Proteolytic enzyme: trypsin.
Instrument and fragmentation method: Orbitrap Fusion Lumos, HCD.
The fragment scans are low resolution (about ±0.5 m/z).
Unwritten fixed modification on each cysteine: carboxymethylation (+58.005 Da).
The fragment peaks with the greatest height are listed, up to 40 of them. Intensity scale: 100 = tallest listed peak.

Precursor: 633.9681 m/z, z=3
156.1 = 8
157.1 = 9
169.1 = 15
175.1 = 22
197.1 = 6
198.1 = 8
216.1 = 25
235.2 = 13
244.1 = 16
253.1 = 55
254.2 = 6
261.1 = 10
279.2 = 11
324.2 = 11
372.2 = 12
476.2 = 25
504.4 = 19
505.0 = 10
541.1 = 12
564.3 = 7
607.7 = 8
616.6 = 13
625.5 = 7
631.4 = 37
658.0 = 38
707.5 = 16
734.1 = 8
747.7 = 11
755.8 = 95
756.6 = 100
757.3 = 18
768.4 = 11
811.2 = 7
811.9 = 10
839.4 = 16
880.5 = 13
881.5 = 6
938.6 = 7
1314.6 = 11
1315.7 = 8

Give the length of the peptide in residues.
It has 18 residues.

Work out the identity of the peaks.
631.4 = y(6) | 768.4 = y(7) | 839.4 = y(8) | 938.6 = y(9) | 607.7 = y(11)²⁺ | 1314.6 = y(12) | 658.0 = y(12)²⁺ | 707.5 = y(13)²⁺ | 755.8 = y(14)²⁺ | 504.4 = y(14)³⁺ | 175.1 = b(2) | 157.1 = b(2)-H2O | 244.1 = b(3)-H2O | 372.2 = b(4)-H2O | 1315.7 = y(12) 13C

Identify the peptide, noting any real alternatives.
SSSQPVTCNVAHPATNTK (prob. 0.99)